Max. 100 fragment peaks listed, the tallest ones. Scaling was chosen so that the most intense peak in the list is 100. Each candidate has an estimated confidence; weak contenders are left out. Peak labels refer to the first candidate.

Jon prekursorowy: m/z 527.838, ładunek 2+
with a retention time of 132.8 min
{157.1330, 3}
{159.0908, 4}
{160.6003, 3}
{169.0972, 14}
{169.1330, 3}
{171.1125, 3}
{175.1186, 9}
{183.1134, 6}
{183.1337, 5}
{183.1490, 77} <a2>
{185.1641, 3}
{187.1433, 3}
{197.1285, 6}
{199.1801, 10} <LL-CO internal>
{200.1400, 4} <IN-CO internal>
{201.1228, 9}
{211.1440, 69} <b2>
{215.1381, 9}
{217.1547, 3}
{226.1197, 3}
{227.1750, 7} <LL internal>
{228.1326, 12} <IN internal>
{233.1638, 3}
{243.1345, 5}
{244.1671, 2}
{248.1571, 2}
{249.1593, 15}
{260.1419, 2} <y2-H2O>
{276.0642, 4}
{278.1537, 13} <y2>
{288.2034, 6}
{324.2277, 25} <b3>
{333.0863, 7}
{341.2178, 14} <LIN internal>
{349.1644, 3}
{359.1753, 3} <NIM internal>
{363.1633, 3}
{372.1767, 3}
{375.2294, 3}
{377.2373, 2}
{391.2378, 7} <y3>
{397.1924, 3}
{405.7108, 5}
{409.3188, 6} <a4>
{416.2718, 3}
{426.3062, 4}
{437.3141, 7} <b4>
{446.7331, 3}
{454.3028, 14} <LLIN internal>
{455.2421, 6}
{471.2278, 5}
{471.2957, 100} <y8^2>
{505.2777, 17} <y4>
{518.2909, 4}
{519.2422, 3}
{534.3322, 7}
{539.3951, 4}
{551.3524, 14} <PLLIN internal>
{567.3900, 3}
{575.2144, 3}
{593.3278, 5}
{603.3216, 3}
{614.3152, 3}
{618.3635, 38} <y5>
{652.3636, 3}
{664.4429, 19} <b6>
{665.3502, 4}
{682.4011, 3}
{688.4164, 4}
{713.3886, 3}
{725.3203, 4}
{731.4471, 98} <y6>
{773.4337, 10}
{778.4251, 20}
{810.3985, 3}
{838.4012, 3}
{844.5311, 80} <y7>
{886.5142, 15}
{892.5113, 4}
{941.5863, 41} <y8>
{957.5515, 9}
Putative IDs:
  IPLLINIMK | secure, 99%
Modified residues: none | Molecular formula: C50H91N11O11S | Theoretical neutral mass: 1053.6620 Da | Precursor neutral mass: 1053.661 Da | Specificity: one end was not made by the enzyme

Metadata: The sample was sourced from Aquifex aeolicus. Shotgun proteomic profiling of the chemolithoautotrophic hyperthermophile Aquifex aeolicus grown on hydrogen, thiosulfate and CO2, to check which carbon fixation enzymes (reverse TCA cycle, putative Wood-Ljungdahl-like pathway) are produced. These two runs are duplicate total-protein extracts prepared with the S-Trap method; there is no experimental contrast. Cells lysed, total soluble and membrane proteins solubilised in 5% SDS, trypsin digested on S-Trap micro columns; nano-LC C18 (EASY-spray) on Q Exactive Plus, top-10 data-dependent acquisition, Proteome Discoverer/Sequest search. Sample conditions: strain: VF5; material: cells; medium: SME mineral medium with thiosulfate under H2/CO2; time: late exponential phase; extract: total protein extract (5% SDS), S-Trap digestion. Proteolysis: trypsin. The fragments were produced by HCD.